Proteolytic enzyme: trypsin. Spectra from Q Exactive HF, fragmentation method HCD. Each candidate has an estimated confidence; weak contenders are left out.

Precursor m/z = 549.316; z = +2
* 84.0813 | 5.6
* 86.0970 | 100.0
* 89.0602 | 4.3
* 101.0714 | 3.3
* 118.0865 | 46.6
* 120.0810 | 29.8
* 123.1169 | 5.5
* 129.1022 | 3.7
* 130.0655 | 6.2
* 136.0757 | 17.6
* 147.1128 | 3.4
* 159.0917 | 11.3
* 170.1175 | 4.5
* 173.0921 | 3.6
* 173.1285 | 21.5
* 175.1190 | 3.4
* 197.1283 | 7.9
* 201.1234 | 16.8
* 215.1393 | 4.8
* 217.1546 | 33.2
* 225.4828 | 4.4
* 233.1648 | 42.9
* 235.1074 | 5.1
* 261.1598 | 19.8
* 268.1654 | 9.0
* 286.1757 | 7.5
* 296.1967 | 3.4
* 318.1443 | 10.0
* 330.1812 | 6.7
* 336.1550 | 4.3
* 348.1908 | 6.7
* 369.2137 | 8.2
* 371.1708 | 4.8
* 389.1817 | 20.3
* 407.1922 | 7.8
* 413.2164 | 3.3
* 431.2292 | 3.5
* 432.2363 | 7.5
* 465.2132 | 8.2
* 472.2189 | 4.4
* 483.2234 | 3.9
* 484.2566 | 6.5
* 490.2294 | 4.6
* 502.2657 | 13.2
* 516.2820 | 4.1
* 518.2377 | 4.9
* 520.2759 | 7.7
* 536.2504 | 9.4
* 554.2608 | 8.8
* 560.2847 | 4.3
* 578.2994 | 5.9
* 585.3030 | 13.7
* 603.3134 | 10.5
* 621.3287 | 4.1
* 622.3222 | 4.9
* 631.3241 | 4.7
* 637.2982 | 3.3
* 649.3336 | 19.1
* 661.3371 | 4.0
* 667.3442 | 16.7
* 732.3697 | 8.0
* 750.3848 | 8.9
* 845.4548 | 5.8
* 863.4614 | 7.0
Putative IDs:
  IFSFTALTVV, firm, 99%
Modifications: none
Elemental formula: C54H84N10O14
Calculated monoisotopic mass: 1096.6168 Da
Share of listed intensity explained: 62%
Termini: one end was not made by the enzyme
Fragment assignments: {"L/I immonium": 86.0970, "y1": 118.0865, "F immonium": 120.0810, "int(TA)": 173.0921, "int(TV-CO)": 173.1285, "int(LT-H2O)": 197.1283, "int(TV)": 201.1234, "int(LT)": 215.1393, "y2": 217.1546, "a2": 233.1648, "int(FS)": 235.1074, "b2": 261.1598, "int(TAL-H2O)": 268.1654, "int(TAL)": 286.1757, "int(SFT-H2O)": 318.1443, "b3-H2O": 330.1812, "int(SFT)": 336.1550, "b3": 348.1908, "int(SFTA)": 407.1922, "int(FSFT)": 483.2234, "b5-H2O": 578.2994, "b6-H2O": 649.3336, "b6": 667.3442, "b8-H2O": 863.4614}